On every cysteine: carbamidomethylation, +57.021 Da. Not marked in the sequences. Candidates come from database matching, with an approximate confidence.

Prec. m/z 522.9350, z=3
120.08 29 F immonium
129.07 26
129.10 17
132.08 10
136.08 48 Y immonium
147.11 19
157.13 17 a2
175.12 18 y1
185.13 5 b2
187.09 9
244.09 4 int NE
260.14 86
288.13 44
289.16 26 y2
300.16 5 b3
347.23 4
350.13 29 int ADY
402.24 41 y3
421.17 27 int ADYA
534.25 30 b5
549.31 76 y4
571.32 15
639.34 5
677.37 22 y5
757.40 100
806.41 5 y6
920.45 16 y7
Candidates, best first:
* IADYAINEQFINR [0.99]
Intensity explained: 54% | Species: Pseudomonas putida | Order taken from the database: I1-A2, Y4-A5

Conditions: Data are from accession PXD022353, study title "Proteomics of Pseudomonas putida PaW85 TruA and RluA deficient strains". Sample organism: Pseudomonas putida KT2440. Conditions of this sample: strain: PaW85 (KT2440 isogenic); material: whole cells; genotype: truA deletion; medium: M9 glucose + casamino acids; time: mid-log phase. Proteolytic enzyme: trypsin. Spectra from LTQ Orbitrap XL.